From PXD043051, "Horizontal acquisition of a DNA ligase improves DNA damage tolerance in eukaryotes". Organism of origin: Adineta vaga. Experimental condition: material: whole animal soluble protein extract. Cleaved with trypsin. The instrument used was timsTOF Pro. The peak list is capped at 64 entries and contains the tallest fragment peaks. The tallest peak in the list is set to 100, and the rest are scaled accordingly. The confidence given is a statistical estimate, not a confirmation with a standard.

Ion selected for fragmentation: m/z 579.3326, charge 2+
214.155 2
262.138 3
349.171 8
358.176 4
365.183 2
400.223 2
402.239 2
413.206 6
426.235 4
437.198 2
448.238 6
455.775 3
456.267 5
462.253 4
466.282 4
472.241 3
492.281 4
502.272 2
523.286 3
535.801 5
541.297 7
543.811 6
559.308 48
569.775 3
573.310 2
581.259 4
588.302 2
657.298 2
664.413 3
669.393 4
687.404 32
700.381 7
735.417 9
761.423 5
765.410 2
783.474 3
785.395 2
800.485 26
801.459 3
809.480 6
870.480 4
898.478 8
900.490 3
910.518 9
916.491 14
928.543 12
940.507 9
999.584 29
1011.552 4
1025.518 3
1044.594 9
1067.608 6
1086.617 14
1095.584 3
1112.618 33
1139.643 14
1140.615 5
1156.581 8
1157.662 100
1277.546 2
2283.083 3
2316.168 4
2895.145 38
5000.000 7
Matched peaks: 262.138 y2, 349.171 y3, 358.176 b4, 413.206 internal-PLSD, 455.775 y8-H2O²⁺, 456.267 y8-NH3²⁺, 462.253 y4, 541.297 y5-H2O, 543.811 y10²⁺, 559.308 y5, 669.393 y6-H2O, 687.404 y6, 800.485 y7, 809.480 b8, 928.543 y8, 999.584 y9, 1011.552 b10, 1086.617 y10
Sequences that fit: {"ASAQIKPLSDK": "99%"}
Modified residues: none; Chemical formula: C50H88N14O17; Theoretical neutral mass: 1156.6452 Da; Mass error: +4.7 ppm; Matched intensity: 38%; Backbone bonds with an ion: 10 of 10; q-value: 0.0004; Source protein: Uncharacterized protein (XAT740_LOCUS8216, A0A813ZUM7); Position in protein: 151-161; Neutral mass: 1156.651 Da